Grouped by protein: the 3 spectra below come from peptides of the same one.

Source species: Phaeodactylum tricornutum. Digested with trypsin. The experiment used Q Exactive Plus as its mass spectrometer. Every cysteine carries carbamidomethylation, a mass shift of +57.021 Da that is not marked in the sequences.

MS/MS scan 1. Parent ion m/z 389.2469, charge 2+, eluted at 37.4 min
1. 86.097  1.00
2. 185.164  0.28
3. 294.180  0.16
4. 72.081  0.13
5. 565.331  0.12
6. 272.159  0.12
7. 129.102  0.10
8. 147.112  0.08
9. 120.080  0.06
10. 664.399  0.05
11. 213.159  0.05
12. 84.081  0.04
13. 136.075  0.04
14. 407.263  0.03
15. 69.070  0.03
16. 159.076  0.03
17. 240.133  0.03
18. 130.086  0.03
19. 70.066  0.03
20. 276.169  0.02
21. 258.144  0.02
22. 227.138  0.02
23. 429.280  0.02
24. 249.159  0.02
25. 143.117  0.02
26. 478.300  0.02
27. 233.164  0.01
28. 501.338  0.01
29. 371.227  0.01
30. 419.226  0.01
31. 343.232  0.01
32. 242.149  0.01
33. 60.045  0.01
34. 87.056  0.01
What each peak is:
| m/z | ion |
|---|---|
| 60.045 | immonium S |
| 72.081 | immonium V |
| 84.081 | immonium K-17 |
| 86.097 | immonium L/I |
| 120.080 | immonium F |
| 129.102 | y1-18 |
| 130.086 | y1-17 |
| 147.112 | y1 |
| 159.076 | int. SA |
| 185.164 | a2 |
| 213.159 | b2 |
| 240.133 | int. VSA-18 |
| 258.144 | int. VSA |
| 272.159 | int. SAL |
| 276.169 | y2-18 |
| 294.180 | y2 |
| 343.232 | a4 |
| 371.227 | b4 |
| 407.263 | y3 |
| 419.226 | int. SALF |
| 478.300 | y4 |
| 565.331 | y5 |
| 664.399 | y6 |
Best match: IVSALFK (very strong)

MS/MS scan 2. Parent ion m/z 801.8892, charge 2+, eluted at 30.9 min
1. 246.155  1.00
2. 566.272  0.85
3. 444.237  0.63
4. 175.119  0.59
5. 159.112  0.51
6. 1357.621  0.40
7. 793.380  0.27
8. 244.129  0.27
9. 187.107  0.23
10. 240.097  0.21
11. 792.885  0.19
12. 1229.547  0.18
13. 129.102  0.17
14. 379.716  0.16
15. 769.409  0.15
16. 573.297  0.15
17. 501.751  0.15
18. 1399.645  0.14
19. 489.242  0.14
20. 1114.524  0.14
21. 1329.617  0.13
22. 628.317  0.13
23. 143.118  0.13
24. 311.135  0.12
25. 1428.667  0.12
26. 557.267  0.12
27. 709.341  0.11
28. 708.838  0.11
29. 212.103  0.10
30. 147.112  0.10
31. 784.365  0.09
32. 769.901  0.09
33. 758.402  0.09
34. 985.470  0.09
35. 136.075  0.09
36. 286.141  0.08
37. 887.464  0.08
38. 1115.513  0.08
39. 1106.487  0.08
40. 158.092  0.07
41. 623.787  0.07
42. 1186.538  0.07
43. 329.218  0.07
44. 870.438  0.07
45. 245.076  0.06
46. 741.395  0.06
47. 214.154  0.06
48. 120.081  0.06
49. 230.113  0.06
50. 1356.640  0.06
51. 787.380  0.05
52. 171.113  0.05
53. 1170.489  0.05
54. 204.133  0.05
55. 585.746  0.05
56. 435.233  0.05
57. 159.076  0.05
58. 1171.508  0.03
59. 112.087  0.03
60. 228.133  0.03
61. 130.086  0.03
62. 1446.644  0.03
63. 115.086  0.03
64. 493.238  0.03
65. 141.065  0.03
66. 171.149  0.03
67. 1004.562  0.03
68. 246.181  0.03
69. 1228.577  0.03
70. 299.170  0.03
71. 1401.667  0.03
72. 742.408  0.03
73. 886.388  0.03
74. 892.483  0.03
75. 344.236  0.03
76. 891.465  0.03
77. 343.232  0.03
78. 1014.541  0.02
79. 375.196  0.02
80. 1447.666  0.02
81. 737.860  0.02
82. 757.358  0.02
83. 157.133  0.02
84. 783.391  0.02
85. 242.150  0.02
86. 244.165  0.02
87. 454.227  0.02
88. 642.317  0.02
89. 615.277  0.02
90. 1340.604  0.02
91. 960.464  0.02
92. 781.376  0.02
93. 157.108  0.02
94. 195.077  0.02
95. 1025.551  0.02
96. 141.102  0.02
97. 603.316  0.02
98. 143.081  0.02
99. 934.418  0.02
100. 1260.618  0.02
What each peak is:
| m/z | ion |
|---|---|
| 112.087 | immonium R-17 |
| 143.118 | int. GL-28 |
| 157.108 | y1-18 |
| 158.092 | y1-17 |
| 159.112 | a2 |
| 171.113 | int. GL |
| 175.119 | y1 |
| 187.107 | b2 |
| 244.129 | b3 |
| 245.076 | int. DE |
| 246.155 | y2 |
| 286.141 | int. GLD |
| 375.196 | y3 |
| 435.233 | y7-18(2+) |
| 444.237 | y7(2+) |
| 454.227 | b5-18 |
| 489.242 | y4 |
| 493.238 | y8-17(2+) |
| 501.751 | y8(2+) |
| 557.267 | y9-18(2+) |
| 566.272 | y9(2+) |
| 615.277 | y10-17(2+) |
| 623.787 | y10(2+) |
| 628.317 | y5-17 |
| 708.838 | y12(2+) |
| 709.341 | y12(2+)+i |
| 741.395 | y6-17 |
| 792.885 | prec-18(2+) |
| 793.380 | prec-17(2+) |
| 870.438 | y7-17 |
| 887.464 | y7 |
| 985.470 | y8-17 |
| 1228.577 | b11 |
| 1229.547 | y10-17 |
| 1329.617 | a12 |
| 1340.604 | b12-17 |
| 1357.621 | b12 |
| 1399.645 | y12-17 |
| 1428.667 | b13 |
Best match: SVGLDEDEIRNEAR (very strong)

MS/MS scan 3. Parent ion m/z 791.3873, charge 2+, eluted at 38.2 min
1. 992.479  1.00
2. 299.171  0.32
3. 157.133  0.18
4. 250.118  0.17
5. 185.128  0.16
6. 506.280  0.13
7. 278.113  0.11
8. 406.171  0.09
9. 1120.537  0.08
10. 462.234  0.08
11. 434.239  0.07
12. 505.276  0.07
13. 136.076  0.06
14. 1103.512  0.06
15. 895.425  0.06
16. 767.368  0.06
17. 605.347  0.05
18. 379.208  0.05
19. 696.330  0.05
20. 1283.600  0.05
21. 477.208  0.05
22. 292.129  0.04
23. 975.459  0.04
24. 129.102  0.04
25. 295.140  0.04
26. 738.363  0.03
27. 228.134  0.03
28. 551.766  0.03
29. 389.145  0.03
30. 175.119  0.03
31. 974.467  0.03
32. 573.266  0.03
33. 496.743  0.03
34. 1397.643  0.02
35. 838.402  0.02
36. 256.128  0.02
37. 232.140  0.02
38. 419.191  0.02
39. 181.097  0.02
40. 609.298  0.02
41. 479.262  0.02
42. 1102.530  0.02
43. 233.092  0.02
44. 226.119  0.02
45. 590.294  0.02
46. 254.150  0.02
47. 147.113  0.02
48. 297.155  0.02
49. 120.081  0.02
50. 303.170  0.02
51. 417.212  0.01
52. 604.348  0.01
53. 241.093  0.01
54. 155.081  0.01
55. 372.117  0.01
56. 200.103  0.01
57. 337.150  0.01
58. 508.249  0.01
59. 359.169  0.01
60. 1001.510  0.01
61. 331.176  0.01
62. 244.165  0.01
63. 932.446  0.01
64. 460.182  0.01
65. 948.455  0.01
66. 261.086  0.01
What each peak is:
| m/z | ion |
|---|---|
| 120.081 | immonium F |
| 136.076 | immonium Y |
| 155.081 | int. PG |
| 157.133 | a2 |
| 175.119 | y1 |
| 185.128 | b2 |
| 200.103 | int. GAA |
| 226.119 | int. QP |
| 228.134 | int. IN |
| 232.140 | y2 |
| 250.118 | int. NY-28 |
| 278.113 | int. NY |
| 292.129 | int. YQ |
| 297.155 | int. PGAA |
| 299.171 | b3 |
| 379.208 | y3 |
| 406.171 | int. NYQ |
| 434.239 | a4 |
| 462.234 | b4 |
| 496.743 | y10(2+) |
| 508.249 | y4 |
| 551.766 | y11-18(2+) |
| 573.266 | b5-17 |
| 590.294 | b5 |
| 609.298 | y5 |
| 696.330 | y6 |
| 767.368 | y7 |
| 838.402 | y8 |
| 895.425 | y9 |
| 974.467 | y10-18 |
| 975.459 | y10-17 |
| 992.479 | y10 |
| 1102.530 | y11-18 |
| 1103.512 | y11-17 |
| 1120.537 | y11 |
| 1283.600 | y12 |
| 1397.643 | y13 |
Best match: AINYQPGAASTEFGR (very strong)

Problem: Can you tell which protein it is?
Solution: Uncharacterized protein (PHATRDRAFT_37959, B7G4J1).

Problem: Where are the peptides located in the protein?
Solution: AINYQPGAASTEFGR (41-55), IVSALFK (137-143), SVGLDEDEIRNEAR (144-157).

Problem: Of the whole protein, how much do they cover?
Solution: 36 of its 311 residues (12%).